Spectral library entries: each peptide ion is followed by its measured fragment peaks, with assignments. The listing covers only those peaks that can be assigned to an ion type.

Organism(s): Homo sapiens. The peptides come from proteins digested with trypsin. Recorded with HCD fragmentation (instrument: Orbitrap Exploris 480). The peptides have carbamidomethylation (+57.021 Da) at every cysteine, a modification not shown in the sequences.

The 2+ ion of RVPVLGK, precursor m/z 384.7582
{"mz": 452.299, "i": 100.0} b4
{"mz": 204.135, "i": 89.1} y2
{"mz": 129.103, "i": 81.8} y1-H2O
{"mz": 565.383, "i": 77.1} b5
{"mz": 537.388, "i": 68.8} a5
{"mz": 147.113, "i": 57.1} y1
{"mz": 622.404, "i": 54.1} b6
{"mz": 130.087, "i": 42.9} y1-NH3
{"mz": 424.304, "i": 37.7} a4
{"mz": 186.124, "i": 27.7} y2-H2O
{"mz": 256.177, "i": 25.2} b2
{"mz": 317.219, "i": 20.5} y3
{"mz": 594.409, "i": 17.7} a6
{"mz": 513.340, "i": 11.3} y5
{"mz": 187.108, "i": 11.1} y2-NH3
{"mz": 228.183, "i": 5.1} a2
{"mz": 239.151, "i": 3.9} b2-NH3
Reliability: 98%

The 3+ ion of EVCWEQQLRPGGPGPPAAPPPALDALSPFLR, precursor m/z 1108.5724
{"mz": 1393.783, "i": 100.0} y13
{"mz": 697.393, "i": 72.8} y13++
{"mz": 648.868, "i": 40.0} y12++
{"mz": 1229.570, "i": 39.2} b9
{"mz": 1296.732, "i": 30.7} y12
{"mz": 1930.922, "i": 29.7} b18
{"mz": 1199.677, "i": 26.4} y11
{"mz": 212.103, "i": 22.0} int. PGG
{"mz": 803.477, "i": 18.0} y7
{"mz": 1126.121, "i": 16.2} y23++
{"mz": 133.043, "i": 15.3} immonium C(cam)
{"mz": 258.108, "i": 13.8} int. EQ
{"mz": 1310.720, "i": 13.2} y26++
{"mz": 1375.245, "i": 12.8} y27++
{"mz": 1182.660, "i": 12.5} y24++
{"mz": 1048.070, "i": 11.9} y22++
{"mz": 1211.559, "i": 11.5} b9-H2O
{"mz": 1464.822, "i": 11.3} y14
{"mz": 389.149, "i": 10.3} b3
{"mz": 865.484, "i": 10.0} y17++
{"mz": 1246.689, "i": 9.8} y25++
{"mz": 1902.930, "i": 9.8} a18
{"mz": 371.138, "i": 9.8} b3-H2O
{"mz": 1468.282, "i": 9.2} y28++
{"mz": 175.119, "i": 8.8} y1
{"mz": 120.081, "i": 8.2} immonium F
{"mz": 201.123, "i": 8.1} a2
{"mz": 1594.734, "i": 7.9} b14
{"mz": 1440.670, "i": 7.8} b12
Reliability: 99%

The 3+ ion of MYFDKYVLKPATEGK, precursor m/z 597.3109
{"mz": 129.102, "i": 100.0} y1-H2O
{"mz": 602.315, "i": 85.6} y6
{"mz": 267.117, "i": 81.6} a2
{"mz": 136.076, "i": 31.0} immonium Y
{"mz": 204.135, "i": 25.1} y2
{"mz": 748.411, "i": 23.5} y13++
{"mz": 843.495, "i": 22.2} y8
{"mz": 730.410, "i": 20.1} y7
{"mz": 942.562, "i": 18.5} y9
{"mz": 1105.627, "i": 16.8} y10
{"mz": 301.661, "i": 16.7} y6++
{"mz": 829.944, "i": 16.3} y14++
{"mz": 120.081, "i": 14.8} immonium F
{"mz": 295.112, "i": 14.6} b2
{"mz": 147.113, "i": 12.1} y1
{"mz": 554.260, "i": 11.2} int. YFDK
{"mz": 244.130, "i": 9.9} y5-H2O++
{"mz": 434.225, "i": 9.8} y4
{"mz": 848.364, "i": 9.6} b6
{"mz": 617.365, "i": 9.6} y11++
{"mz": 947.433, "i": 9.4} b7
{"mz": 584.304, "i": 8.7} y6-H2O
{"mz": 399.188, "i": 8.5} int. PATE
{"mz": 674.877, "i": 8.4} y12++
{"mz": 505.262, "i": 7.7} y5
{"mz": 1060.517, "i": 7.1} b8
{"mz": 130.087, "i": 6.9} y1-NH3
{"mz": 391.198, "i": 5.9} int. FDK
{"mz": 186.124, "i": 5.4} y2-H2O
{"mz": 242.187, "i": 5.3} int. LK
{"mz": 169.097, "i": 4.7} int. PA
{"mz": 270.145, "i": 4.6} int. PAT
{"mz": 333.177, "i": 4.5} y3
{"mz": 553.315, "i": 4.3} y10++
{"mz": 315.167, "i": 4.3} y3-H2O
{"mz": 474.220, "i": 4.0} b7++
{"mz": 504.319, "i": 3.9} int. KYVL
{"mz": 141.103, "i": 3.8} int. PA-CO
{"mz": 426.167, "i": 3.7} int. YFD
{"mz": 365.709, "i": 3.5} y7++
{"mz": 685.300, "i": 3.4} b5
Reliability: 99%

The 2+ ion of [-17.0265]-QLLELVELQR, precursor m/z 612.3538
{"mz": 644.372, "i": 100.0} y5
{"mz": 545.304, "i": 91.7} y4
{"mz": 757.455, "i": 90.7} y6
{"mz": 243.134, "i": 60.7} int. LE
{"mz": 338.207, "i": 51.7} b3
{"mz": 886.498, "i": 46.3} y7
{"mz": 467.251, "i": 43.8} b4
{"mz": 175.119, "i": 33.4} y1
{"mz": 416.261, "i": 26.1} y3
{"mz": 215.139, "i": 16.7} int. LE-CO
{"mz": 303.178, "i": 16.3} y2
{"mz": 310.213, "i": 15.0} a3
{"mz": 197.128, "i": 13.9} a2
{"mz": 201.123, "i": 12.8} int. VE-CO
{"mz": 185.165, "i": 11.6} int. LV-CO
{"mz": 580.333, "i": 11.3} b5
{"mz": 199.180, "i": 8.7} int. LL-CO
{"mz": 868.490, "i": 7.3} y7-H2O
{"mz": 225.123, "i": 7.1} b2
{"mz": 242.150, "i": 6.8} int. LQ
{"mz": 439.255, "i": 5.5} a4
{"mz": 213.160, "i": 5.2} int. LV
{"mz": 527.294, "i": 5.2} y4-H2O
{"mz": 229.118, "i": 5.0} int. VE
{"mz": 322.689, "i": 4.5} y5++
{"mz": 356.218, "i": 4.3} int. LLE
{"mz": 227.175, "i": 4.2} int. LL
{"mz": 286.151, "i": 4.0} y2-NH3
{"mz": 627.341, "i": 3.6} y5-NH3
Reliability: 99%